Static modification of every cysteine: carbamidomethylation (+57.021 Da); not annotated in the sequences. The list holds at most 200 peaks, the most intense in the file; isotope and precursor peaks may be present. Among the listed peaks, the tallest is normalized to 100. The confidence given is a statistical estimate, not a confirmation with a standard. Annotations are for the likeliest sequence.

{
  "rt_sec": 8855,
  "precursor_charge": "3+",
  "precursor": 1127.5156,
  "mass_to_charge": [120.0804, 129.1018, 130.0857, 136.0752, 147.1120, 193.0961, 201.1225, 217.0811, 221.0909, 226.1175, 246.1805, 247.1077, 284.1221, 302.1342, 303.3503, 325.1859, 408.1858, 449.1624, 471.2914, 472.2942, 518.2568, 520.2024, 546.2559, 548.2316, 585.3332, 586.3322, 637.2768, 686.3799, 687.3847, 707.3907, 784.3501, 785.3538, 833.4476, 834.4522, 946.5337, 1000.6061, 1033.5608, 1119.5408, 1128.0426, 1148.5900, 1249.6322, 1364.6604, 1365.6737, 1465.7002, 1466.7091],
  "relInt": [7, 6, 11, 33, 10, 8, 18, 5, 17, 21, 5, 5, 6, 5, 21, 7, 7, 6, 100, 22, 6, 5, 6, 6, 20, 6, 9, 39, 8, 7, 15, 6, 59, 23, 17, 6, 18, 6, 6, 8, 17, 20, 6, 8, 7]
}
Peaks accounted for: 147.11 [y1], 246.18 [y2], 471.29 [y4], 585.33 [y5], 686.38 [y6], 833.45 [y7], 946.53 [y8], 1033.56 [y9], 1148.59 [y10], 1249.63 [y11], 1364.66 [y12], 1465.70 [y13], 302.13 [b3], 637.28 [b6], 784.35 [b7], 129.10 [y1-H2O], 130.09 [y1-NH3], 284.12 [b3-H2O], 548.23 [b5-H2O], 201.12 [internal-SL], 217.08 [internal-TD], 226.12 [internal-PQ], 325.19 [internal-PQV], 120.08 [immonium F], 136.08 [immonium Y], 472.29 [y4 13C], 586.33 [y5 13C], 687.38 [y6 13C], 785.35 [b7 13C], 834.45 [y7 13C], 1365.67 [y12 13C], 1466.71 [y13 13C]
Call: VSDYTAFMYM[Oxidation]GDLIEYTDTDSLFTNPQVK (65%); VSDYTAFM[Oxidation]YMGDLIEYTDTDSLFTNPQVK (35%)
Positional isomers that this scan does not fully resolve.

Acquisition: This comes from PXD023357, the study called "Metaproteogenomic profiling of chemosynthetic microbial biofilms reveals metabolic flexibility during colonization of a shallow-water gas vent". The sample: organism: microbial mat metagenome (Epsilon- and Gammaproteobacteria); material: filamentous microbial biofilm; setting: shallow-water marine gas vent, about 3 m depth; extract: total protein, Laemmli buffer and urea, in-gel trypsin digest; method: label-free nanoLC-MS/MS, C18, Q Exactive HF, data-dependent acquisition. The peptides come from proteins digested with trypsin.